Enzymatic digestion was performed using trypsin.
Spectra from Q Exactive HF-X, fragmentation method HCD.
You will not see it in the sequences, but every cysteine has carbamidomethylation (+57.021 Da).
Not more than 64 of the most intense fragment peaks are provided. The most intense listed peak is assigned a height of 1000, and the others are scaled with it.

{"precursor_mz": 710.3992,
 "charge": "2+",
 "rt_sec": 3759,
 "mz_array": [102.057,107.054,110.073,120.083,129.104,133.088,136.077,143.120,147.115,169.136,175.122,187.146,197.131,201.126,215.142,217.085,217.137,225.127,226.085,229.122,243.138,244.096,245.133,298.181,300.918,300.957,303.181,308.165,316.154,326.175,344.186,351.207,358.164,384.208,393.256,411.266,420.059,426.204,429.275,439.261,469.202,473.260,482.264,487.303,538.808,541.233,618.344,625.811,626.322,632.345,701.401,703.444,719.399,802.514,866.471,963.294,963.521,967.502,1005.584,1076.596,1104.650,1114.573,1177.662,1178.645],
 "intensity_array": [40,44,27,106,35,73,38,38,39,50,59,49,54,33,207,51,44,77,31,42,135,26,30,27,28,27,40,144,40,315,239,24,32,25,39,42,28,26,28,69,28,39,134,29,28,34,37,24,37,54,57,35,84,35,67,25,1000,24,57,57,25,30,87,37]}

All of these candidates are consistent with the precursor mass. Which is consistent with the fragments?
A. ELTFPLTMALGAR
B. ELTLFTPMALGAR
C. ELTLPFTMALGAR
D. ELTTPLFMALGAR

It is C, ELTLPFTMALGAR. Matched b and y fragment ions: 10 for A, 11 for B, 13 for C and 9 for D.

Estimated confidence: 99%
Marked peaks: a1 (102.057), imm F (120.083), y1 (175.122), a2 (215.142), int PF-CO (217.137), b2-H2O (225.127), b2 (243.138), int PF (245.133), y3 (303.181), b3-H2O (326.175), b3 (344.186), b4-H2O (439.261), y9-H2O++ (473.260), y9++ (482.264), y5 (487.303), y10++ (538.808), y6 (618.344), b6 (701.401), y7 (719.399), y8 (866.471), y9 (963.521), y10 (1076.596), y11 (1177.662)